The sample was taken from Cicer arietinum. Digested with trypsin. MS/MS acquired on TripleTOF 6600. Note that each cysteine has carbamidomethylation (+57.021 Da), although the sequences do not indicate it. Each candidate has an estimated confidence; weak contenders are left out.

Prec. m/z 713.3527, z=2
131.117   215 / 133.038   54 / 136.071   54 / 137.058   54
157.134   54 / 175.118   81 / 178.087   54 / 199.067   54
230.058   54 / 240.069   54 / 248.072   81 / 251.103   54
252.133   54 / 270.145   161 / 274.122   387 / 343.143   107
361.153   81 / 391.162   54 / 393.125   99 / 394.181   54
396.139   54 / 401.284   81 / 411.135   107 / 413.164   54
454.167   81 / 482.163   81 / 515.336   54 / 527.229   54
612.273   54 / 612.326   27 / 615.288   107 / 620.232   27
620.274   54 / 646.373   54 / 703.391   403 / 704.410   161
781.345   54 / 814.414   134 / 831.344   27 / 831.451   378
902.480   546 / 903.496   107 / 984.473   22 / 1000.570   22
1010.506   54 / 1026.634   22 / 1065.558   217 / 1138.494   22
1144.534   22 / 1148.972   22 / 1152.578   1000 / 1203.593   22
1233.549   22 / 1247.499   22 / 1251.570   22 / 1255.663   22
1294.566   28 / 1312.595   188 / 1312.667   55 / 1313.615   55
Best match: ICSYAQGMNLLR, probability 0.95
PTMs: only the fixed ones; Chemical formula: C60H100N18O18S2; Intensity explained: 61%; Backbone bonds with an ion: 11 of 11; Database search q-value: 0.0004
Peak assignments: 175.118 [y1], 251.103 [int SY], 274.122 [b2], 343.143 [b3-H2O], 361.153 [b3], 401.284 [y3], 411.135 [int CSY], 515.336 [y4], 646.373 [y5], 703.391 [y6], 814.414 [y7-NH3], 831.451 [y7], 902.480 [y8], 1065.558 [y9], 1138.494 [b10], 1152.578 [y10], 1251.570 [b11], 1312.595 [y11]